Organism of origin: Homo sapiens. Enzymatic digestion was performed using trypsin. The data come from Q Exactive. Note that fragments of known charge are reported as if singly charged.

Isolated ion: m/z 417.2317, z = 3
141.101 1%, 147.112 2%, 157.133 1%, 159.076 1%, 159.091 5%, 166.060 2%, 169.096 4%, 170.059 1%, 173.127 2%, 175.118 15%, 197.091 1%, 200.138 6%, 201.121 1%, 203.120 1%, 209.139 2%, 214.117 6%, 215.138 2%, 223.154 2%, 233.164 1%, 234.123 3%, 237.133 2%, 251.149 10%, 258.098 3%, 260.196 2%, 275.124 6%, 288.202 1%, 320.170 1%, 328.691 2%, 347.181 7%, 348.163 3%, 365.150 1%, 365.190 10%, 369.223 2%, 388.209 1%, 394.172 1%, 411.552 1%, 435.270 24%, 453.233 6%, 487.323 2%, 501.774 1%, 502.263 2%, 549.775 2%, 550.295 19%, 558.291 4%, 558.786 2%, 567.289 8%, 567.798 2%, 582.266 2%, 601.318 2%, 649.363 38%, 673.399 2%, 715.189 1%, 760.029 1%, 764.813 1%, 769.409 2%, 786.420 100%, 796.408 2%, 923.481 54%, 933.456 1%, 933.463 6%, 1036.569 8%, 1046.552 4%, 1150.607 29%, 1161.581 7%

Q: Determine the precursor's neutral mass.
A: Result 1248.673 Da; calc: (m/z − 1.00728) × 3.

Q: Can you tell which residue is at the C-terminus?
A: K (lysine).

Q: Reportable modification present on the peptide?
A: Yes. The peptide carries the following: cyclisation to pyroglutamate on the N-terminus.

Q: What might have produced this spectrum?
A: [Gln->pyro-Glu]-QRPVHQGFGLK, confident, 98%

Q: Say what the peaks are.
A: 147.112 -> y(1); 260.196 -> y(2); 347.181 -> b(3)-H2O; 348.163 -> b(3)-NH3; 365.190 -> b(3); 411.552 -> prec-NH3³⁺; 601.318 -> b(5); 649.363 -> y(6); 786.420 -> y(7); 933.463 -> b(8)

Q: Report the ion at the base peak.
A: mz=786.420; ion=y(7); description=the last 7 residues (HQGFGLK), charge 1+

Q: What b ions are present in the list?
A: b3, b5 and b8.